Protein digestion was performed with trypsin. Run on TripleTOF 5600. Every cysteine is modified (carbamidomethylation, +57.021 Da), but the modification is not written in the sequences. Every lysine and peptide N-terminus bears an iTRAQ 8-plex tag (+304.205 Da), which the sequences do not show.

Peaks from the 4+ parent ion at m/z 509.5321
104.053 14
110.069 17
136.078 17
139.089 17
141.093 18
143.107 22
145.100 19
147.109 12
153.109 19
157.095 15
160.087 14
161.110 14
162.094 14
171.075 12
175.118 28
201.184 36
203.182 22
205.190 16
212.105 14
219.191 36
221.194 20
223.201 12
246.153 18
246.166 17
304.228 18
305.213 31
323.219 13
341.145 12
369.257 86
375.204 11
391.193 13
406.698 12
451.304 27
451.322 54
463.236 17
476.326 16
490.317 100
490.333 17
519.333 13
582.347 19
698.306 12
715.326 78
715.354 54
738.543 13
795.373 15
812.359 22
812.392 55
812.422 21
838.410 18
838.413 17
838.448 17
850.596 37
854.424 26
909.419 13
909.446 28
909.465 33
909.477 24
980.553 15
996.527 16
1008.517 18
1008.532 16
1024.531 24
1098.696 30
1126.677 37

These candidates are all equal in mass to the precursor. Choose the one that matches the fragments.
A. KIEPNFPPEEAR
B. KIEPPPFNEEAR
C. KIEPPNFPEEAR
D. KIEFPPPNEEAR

D. Number of matched b and y ions: 6 for A, 6 for B, 6 for C and 10 for D.

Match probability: 0.90
Annotation:
175.118 → y(1)
246.153 → y(2)
305.213 → intact tag
341.145 → int(PNE)
369.257 → b(1)++
375.204 → y(3)
406.698 → y(7)++
490.317 → b(3)++
698.306 → y(6)-NH3
715.326 → y(6)
795.373 → y(7)-NH3
812.392 → y(7)
850.596 → b(2)
909.446 → y(8)